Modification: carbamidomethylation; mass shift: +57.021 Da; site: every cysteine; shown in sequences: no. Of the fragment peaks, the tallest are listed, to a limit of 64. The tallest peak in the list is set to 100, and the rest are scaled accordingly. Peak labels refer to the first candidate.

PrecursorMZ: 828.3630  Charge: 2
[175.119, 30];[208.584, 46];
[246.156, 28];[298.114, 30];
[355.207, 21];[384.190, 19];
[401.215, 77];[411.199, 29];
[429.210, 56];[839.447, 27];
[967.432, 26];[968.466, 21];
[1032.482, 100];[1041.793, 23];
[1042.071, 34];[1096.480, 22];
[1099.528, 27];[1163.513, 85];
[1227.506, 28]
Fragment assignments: 175.119 y1; 246.156 y2; 298.114 b5-H2O; 401.215 a6; 411.199 b6-H2O; 429.210 b6; 967.432 y8; 1096.480 y9; 1227.506 y10
Sequence: SGGGGLMEEM(diox)NAMLAR
Reliability: speculative
Other contenders: SGGGGLMEEMNAM(diox)LAR, speculative
The doubt is over which residue is modified.
Neutral mass: 1654.711 Da

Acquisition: The sample comes from Homo sapiens. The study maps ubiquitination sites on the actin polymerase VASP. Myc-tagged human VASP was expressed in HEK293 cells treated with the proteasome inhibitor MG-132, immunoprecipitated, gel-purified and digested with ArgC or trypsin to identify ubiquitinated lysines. Sample details: strain: HEK293; material: immunoprecipitated Myc-VASP gel band; genotype: overexpression of Myc-tagged human VASP; treatment: MG-132; dose: 10 µM; time: 1 h; extract: Myc immunoprecipitation. The peptides result from digestion with trypsin. Data were collected with HCD fragmentation on Q Exactive HF.